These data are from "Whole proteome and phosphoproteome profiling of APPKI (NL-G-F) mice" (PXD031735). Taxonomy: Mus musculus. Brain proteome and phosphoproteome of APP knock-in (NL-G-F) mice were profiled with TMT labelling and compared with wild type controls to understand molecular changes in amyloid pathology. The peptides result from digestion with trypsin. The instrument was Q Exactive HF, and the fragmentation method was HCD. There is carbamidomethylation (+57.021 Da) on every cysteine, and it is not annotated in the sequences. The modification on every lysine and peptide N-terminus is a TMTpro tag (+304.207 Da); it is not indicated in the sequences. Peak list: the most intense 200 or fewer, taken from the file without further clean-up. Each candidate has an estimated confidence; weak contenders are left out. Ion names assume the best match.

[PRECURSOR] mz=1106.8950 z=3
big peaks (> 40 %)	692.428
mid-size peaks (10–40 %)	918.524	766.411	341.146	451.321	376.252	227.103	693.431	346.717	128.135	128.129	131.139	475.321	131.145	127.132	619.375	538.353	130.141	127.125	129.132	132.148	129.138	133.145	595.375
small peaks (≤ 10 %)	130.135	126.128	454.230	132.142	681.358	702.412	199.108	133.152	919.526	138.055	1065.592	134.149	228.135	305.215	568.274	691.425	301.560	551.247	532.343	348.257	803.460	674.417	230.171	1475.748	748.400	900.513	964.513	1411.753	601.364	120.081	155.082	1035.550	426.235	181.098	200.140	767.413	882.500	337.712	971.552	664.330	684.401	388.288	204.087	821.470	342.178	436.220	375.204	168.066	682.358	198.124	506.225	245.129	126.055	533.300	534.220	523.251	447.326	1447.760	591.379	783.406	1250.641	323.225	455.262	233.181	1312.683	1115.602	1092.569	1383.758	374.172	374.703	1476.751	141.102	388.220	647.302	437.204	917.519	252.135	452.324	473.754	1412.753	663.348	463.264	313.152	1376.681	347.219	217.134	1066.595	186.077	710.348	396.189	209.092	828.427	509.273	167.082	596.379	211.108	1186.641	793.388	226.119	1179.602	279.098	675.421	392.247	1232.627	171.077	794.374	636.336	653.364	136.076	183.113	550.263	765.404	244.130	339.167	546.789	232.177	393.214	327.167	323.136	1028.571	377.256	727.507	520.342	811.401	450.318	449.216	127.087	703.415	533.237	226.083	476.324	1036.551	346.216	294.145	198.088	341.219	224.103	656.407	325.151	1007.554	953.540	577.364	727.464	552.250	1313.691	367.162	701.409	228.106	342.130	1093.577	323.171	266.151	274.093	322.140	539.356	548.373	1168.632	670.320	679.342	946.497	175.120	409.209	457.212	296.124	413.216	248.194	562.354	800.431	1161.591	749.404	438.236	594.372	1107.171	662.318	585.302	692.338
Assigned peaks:
- 451.321: y1
- 538.353: y2
- 595.375: y3
- 692.428: y4
- 346.717: y4^2+
- 821.470: y5
- 918.524: y6
- 1065.592: y7
- 533.300: y7^2+
- 376.252: b1
- 475.321: b2
- 532.343: b3
- 619.375: b4
- 766.411: b5
- 964.513: b7
- 1035.550: b8
- 1092.569: b9
- 1179.602: b10
- 1250.641: b11
- 520.342: y2-H2O
- 577.364: y3-H2O
- 674.417: y4-H2O
- 337.712: y4-H2O^2+
- 803.460: y5-H2O
- 900.513: y6-H2O
- 601.364: b4-H2O
- 702.412: b5-CH4SO
- 748.400: b5-H2O
- 946.497: b7-H2O
- 971.552: b8-CH4SO
- 1028.571: b9-CH4SO
- 1115.602: b10-CH4SO
- 1161.591: b10-H2O
- 1186.641: b11-CH4SO
- 1232.627: b11-H2O
- 1376.681: b13-H3PO4
- 1475.748: b14-H3PO4
- 348.257: a1
- 447.326: a2
- 591.379: a4
- 1007.554: a8
- 127.087: internal PG-CO
- 155.082: internal PG
- 181.098: internal PT-H2O
- 199.108: internal PT
- 200.140: internal NL-CO
- 209.092: internal PE-H2O
- 217.134: internal FP-CO
- 226.119: internal VGS-H2O
- 227.103: internal PE
- 228.135: internal NL
- 244.130: internal VGS
- 245.129: internal FP
- 323.136: internal PEN-H2O
- 327.167: internal PTAG
- 341.146: internal PEN
- 341.219: internal LNL
- 342.178: internal NLN
- 374.172: internal FPE
- 375.204: internal NLF
- 454.230: internal PENL
- 455.262: internal NLNL
- 568.274: internal PENLN
- 681.358: internal PENLNL
- 120.081: F immonium
- 305.215: whole tag
- 126.128: reporter
- 127.125: reporter
- 127.132: reporter
- 128.129: reporter
- 128.135: reporter
- 129.132: reporter
- 129.138: reporter
- 130.135: reporter
- 130.141: reporter
- 131.139: reporter
- 131.145: reporter
- 132.142: reporter
- 132.148: reporter
- 133.145: reporter
- 133.152: reporter
- 134.149: reporter
- 228.106: internal PE isotope
- 347.219: y4^2+ isotope
- 377.256: b1 isotope
- 452.324: y1 isotope
- 476.324: b2 isotope
- 539.356: y2 isotope
- 596.379: y3 isotope
- 675.421: y4-H2O isotope
- 682.358: internal PENLNL isotope
- 693.431: y4 isotope
- 703.415: b5-CH4SO isotope
- 749.404: b5-H2O isotope
- 767.413: b5 isotope
- 919.526: y6 isotope
- 1036.551: b8 isotope
- 1066.595: y7 isotope
- 1093.577: b9 isotope
- 1476.751: b14-H3PO4 isotope
Shortlist:
* AVGSM[+15.9949]PTAGSAGS[+79.9663]VPENLNLFPEPGSK [very high, 98%]
PTMs: oxidation on M5 and phosphorylation on S13
Theoretical neutral mass: 3317.6500 Da
Precursor error: +4.0 ppm
Cleavages seen: 17 of 26
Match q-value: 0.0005
Species: Mus musculus
Order taken from the database: P6-T7, G12-L20